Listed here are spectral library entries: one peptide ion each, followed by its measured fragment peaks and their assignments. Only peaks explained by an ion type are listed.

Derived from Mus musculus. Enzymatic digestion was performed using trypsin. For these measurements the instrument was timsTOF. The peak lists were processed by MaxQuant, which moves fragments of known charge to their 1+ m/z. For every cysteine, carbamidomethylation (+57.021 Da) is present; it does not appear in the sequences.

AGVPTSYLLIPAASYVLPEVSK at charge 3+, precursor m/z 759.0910
[
	mz=559.310 int=100 y5
	mz=1260.686 int=73 y12
	mz=771.467 int=61 y7
	mz=672.395 int=55 y6
	mz=675.374 int=41 PTSYLL internal
	mz=326.169 int=32 PEV internal
	mz=678.382 int=29 y13-H2O++
	mz=902.501 int=28 b9
	mz=240.134 int=27 PAA internal
	mz=791.470 int=26 y15-H2O++
	mz=1015.590 int=25 b10
	mz=1021.551 int=24 y9
	mz=1092.596 int=22 y10
	mz=562.287 int=21 PTSYL internal
	mz=934.527 int=18 y8
	mz=789.418 int=17 b8
	mz=333.215 int=13 y3
	mz=1163.628 int=13 y11
	mz=228.134 int=13 b3
	mz=234.145 int=10 y2
	mz=449.203 int=8 PTSY internal
	mz=589.297 int=8 PAASYV internal
	mz=340.187 int=7 LPE internal
	mz=490.232 int=7 PAASY internal
	mz=200.140 int=7 a3
	mz=874.506 int=7 a9
	mz=1242.673 int=6 y12-H2O
	mz=325.187 int=6 b4
	mz=916.508 int=5 y8-H2O
	mz=421.211 int=5 ASYV internal
]
ID confidence: 99%